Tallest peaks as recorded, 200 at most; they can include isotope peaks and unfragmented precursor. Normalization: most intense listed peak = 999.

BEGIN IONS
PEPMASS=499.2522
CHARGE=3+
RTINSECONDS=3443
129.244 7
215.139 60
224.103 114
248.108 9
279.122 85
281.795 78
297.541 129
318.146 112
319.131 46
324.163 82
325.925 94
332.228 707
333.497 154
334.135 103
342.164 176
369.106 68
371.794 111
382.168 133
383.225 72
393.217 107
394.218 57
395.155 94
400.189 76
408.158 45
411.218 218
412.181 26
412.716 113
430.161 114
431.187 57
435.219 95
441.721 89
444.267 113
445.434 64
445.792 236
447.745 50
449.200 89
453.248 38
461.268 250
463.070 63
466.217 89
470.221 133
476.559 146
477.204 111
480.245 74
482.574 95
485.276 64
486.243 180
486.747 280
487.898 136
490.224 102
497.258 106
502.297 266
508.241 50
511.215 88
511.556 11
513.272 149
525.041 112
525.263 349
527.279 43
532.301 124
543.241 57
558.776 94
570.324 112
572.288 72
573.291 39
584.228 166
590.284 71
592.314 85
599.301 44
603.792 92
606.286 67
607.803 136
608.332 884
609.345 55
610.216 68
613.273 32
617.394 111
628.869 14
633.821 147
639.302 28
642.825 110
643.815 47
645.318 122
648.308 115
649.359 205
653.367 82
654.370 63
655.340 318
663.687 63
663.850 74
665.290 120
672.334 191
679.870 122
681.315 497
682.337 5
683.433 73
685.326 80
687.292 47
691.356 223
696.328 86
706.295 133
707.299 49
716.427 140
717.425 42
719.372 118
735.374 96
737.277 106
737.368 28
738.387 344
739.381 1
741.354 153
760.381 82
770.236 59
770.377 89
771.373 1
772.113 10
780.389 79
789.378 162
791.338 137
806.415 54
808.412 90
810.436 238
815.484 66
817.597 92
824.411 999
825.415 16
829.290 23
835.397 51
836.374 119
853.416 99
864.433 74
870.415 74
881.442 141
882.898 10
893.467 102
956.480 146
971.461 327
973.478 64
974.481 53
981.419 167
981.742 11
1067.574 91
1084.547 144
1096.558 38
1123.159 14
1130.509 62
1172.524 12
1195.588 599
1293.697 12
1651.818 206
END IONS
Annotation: 332.23 y3 | 395.16 b4-NH3 | 412.18 b4 | 412.72 y7++ | 461.27 y4 | 486.24 y8++ | 508.24 b5-NH3 | 511.22 FSEF internal | 525.26 b5 | 608.33 y5 | 633.82 y11-H2O++ | 642.83 y11++ | 645.32 PAELFS internal | 672.33 b6 | 682.34 y12-H2O++ | 691.36 y12++ | 719.37 y6-H2O | 737.37 y6 | 741.35 b7-H2O | 806.42 y7-H2O | 824.41 y7 | 825.42 y7 M+1 | 971.46 y8 | 1084.55 y9 | 1195.59 y10-H2O
Suggested sequence: NPAELFSEFEGKK, 0.99
PTMs: none; Formula: C68H102N16O22; Precursor error: -0.5 ppm; Intensity explained: 33%; Backbone bonds with an ion: 9 of 12; Stretches of unproven order: A3-E4, G11-K13

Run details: Proteolytic enzyme: trypsin. Data were collected on timsTOF Pro.